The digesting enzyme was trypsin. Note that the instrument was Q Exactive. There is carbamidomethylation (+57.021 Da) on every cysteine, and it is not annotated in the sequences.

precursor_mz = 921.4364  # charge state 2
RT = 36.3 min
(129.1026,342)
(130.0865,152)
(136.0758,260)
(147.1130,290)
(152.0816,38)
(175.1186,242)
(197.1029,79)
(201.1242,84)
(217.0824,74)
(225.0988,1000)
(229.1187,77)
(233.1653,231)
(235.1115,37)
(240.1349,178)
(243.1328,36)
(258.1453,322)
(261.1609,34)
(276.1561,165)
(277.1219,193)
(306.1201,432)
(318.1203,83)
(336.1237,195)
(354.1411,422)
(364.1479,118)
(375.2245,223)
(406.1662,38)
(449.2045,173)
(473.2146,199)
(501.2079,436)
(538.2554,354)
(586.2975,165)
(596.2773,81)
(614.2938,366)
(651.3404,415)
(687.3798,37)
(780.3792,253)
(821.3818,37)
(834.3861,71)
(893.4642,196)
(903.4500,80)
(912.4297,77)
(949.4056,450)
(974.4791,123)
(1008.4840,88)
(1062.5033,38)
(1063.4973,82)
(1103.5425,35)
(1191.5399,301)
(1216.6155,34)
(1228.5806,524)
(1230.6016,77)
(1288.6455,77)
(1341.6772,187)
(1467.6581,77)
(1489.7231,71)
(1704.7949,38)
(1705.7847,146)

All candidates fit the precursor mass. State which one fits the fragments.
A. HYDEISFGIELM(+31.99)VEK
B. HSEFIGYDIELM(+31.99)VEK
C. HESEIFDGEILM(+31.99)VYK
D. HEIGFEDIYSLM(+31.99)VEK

Candidate B. Number of matched b and y ions: 13 for A, 21 for B, 4 for C and 9 for D.

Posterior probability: 0.90
Ion assignments: [(129.1026, "y1-H2O"), (130.0865, "y1-NH3"), (136.0758, "Y immonium"), (147.1130, "y1"), (197.1029, "a2"), (201.1242, "internal DI-CO"), (217.0824, "internal SE"), (225.0988, "b2"), (229.1187, "internal DI"), (233.1653, "internal FI-CO"), (243.1328, "internal IE"), (258.1453, "y2-H2O"), (261.1609, "internal FI"), (276.1561, "y2"), (277.1219, "internal LM(+31.99)"), (336.1237, "b3-H2O"), (354.1411, "b3"), (375.2245, "y3"), (406.1662, "internal ELM(+31.99)"), (449.2045, "internal IGYD"), (473.2146, "a4"), (501.2079, "b4"), (538.2554, "y4"), (586.2975, "a5"), (596.2773, "b10^2"), (614.2938, "b5"), (651.3404, "y5"), (780.3792, "y6"), (834.3861, "b7"), (893.4642, "y7"), (912.4297, "precursor-H2O^2"), (949.4056, "b8"), (1008.4840, "y8"), (1062.5033, "b9"), (1191.5399, "b10"), (1228.5806, "y10"), (1341.6772, "y11"), (1467.6581, "b12"), (1704.7949, "y14")]